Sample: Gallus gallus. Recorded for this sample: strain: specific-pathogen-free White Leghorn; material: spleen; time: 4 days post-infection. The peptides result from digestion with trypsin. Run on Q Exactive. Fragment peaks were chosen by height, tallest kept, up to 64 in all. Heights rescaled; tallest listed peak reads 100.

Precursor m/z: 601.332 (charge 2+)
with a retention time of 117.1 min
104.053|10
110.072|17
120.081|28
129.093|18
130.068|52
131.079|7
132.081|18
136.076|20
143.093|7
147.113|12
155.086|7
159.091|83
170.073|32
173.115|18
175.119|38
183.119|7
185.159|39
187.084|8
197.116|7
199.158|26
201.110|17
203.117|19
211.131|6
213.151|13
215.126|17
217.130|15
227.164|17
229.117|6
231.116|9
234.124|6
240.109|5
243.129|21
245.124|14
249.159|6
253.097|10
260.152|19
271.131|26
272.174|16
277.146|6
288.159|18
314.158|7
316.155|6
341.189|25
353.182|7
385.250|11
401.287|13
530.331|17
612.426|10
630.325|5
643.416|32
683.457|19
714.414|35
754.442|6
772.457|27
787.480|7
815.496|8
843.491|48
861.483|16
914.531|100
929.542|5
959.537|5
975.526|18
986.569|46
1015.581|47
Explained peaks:
175.119	y1 +R
401.287	y3 +LL
530.331	y4 +E
643.416	y5 +L
772.457	y6 +E
843.491	y7 +A
914.531	y8 +A
1015.581	y9 +T
754.442	y6-H2O
159.091	W immonium
ID: WTAAELELLR, 0.99
Molecular formula: C55H88N14O16
Intensity explained: 33%
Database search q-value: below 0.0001
Precursor neutral mass: 1200.649 Da
Residues whose order the peaks leave open: none